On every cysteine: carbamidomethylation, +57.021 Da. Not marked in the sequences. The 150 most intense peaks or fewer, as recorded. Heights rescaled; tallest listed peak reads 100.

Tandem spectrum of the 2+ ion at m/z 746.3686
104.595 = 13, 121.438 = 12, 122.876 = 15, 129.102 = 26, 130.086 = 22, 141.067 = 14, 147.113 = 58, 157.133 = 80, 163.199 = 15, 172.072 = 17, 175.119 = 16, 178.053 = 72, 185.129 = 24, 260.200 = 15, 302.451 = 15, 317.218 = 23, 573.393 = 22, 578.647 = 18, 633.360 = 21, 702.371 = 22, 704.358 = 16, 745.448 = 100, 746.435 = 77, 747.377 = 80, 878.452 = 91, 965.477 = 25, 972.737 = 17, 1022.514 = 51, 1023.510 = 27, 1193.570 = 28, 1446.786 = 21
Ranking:
1. ALNGNGSGSTNTTGLK (confidence 0.99)
PTMs: none
Molecular formula: C59H102N20O25
Theoretical neutral mass: 1490.7325 Da
Precursor error: -6.6 ppm
Matched intensity: 48%
Bonds covered: 9 of 15
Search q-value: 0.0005
Precursor neutral mass: 1490.723 Da
Explained peaks: y9 878.452 | a2 157.133 | y1 147.113 | y11 1022.514 | y13 1193.570 | y11 M+1 1023.510 | y1-H2O 129.102 | y10 965.477 | b2 185.129 | y3 317.218 | y1-NH3 130.086 | y6 633.360 | int(NG) 172.072 | y2 260.200

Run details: Organism of origin: Saccharomyces cerevisiae. Sample conditions: strain: S288c (ATCC 204508); material: tryptic digest of whole cells with spiked-in protein digests; spike-in mixture: sample 1. The protease here was trypsin. Peptides were fragmented with HCD and the spectra were recorded on Q Exactive.